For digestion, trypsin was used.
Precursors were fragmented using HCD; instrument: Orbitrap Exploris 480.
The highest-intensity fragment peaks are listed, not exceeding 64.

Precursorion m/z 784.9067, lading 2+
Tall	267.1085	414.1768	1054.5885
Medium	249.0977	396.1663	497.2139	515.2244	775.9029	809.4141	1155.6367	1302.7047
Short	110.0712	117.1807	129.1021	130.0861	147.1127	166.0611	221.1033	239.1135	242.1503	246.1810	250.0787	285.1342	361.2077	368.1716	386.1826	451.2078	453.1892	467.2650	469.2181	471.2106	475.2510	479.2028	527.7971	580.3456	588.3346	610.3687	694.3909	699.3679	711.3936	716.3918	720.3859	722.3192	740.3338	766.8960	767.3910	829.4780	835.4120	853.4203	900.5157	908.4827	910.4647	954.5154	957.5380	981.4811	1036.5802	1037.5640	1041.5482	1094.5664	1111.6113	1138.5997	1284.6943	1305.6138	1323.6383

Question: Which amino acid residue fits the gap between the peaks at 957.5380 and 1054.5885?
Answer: The spacing of 97.0505 matches proline (P), whose residue mass is 97.0528.

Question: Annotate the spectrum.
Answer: 147.1127 = y1 +K, 246.1810 = y2 +V, 361.2077 = y3 +D, 475.2510 = y4 +N, 588.3346 = y5 +L, 716.3918 = y6 +Q, 829.4780 = y7 +I, 900.5157 = y8 +A, 957.5380 = y9 +G, 1054.5885 = y10 +P, 527.7971 = y10++, 1155.6367 = y11 +T, 1302.7047 = y12 +F, 720.3859 = y13++ +H, 267.1085 = b2 +EH, 414.1768 = b3 +F, 515.2244 = b4 +T, 740.3338 = b7 +PGA, 853.4203 = b8 +I, 981.4811 = b9 +Q, 1094.5664 = b10 +L, 1323.6383 = b12 +ND, 129.1021 = y1-H2O, 130.0861 = y1-NH3, 699.3679 = y6-NH3, 1036.5802 = y10-H2O, 1037.5640 = y10-NH3, 1138.5997 = y11-NH3, 1284.6943 = y12-H2O, 249.0977 = b2-H2O, 396.1663 = b3-H2O, 497.2139 = b4-H2O, 722.3192 = b7-H2O, 835.4120 = b8-H2O, 1305.6138 = b12-H2O, 239.1135 = a2, 386.1826 = a3, 775.9029 = prec-H2O++, 242.1503 = internal-IQ, 285.1342 = internal-HF, 580.3456 = internal-PGAIQL, 110.0712 = imm. H

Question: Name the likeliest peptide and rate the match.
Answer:
1. EHFTPGAIQLNDVK: 0.99

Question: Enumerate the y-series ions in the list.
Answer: y1, y2, y3, y4, y5, y6, y7, y8, y9, y10, y11, y12 and y13.